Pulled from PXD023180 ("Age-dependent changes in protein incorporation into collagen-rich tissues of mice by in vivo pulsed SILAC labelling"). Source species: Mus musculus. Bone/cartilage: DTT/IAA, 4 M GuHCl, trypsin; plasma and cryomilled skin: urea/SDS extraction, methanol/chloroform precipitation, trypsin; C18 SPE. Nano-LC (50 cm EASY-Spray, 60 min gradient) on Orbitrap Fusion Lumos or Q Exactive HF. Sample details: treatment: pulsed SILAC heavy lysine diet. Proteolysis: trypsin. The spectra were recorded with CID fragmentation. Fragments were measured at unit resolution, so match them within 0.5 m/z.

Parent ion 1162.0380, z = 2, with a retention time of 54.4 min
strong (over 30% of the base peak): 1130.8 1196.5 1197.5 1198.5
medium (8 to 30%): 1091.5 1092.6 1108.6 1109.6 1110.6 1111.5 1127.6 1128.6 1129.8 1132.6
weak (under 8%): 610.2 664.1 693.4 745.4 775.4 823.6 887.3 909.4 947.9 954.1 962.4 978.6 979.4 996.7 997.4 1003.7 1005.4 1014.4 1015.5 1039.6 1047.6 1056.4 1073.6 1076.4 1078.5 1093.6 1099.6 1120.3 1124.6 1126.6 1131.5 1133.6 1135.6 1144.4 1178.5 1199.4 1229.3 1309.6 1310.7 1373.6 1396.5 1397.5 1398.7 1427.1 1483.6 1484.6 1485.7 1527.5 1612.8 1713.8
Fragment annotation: 909.4 is b9-18 | 962.4 is y16^2+ | 997.4 is b10-17 | 1014.4 is b10 | 1109.6 is b11-18 | 1127.6 is b11 | 1128.6 is b11 isotope | 1178.5 is y9-18 | 1196.5 is y9 | 1197.5 is y9 isotope | 1309.6 is y10 | 1310.7 is y10 isotope | 1483.6 is y12 | 1612.8 is y13 | 1713.8 is y14
ID: LDGNPLTQ[+0.9840]SSLPPDM[+15.9949]YEC[+57.0215]LR
Posterior probability: 90%
Lower-ranked matches: none
Modified residues: deamidation on Q8, oxidation on M15 and carbamidomethylation on C18
Formula: C98H155N25O36S2
Calculated monoisotopic mass: 2322.0508 Da
Bond coverage: 6 of 19
Species: Mus musculus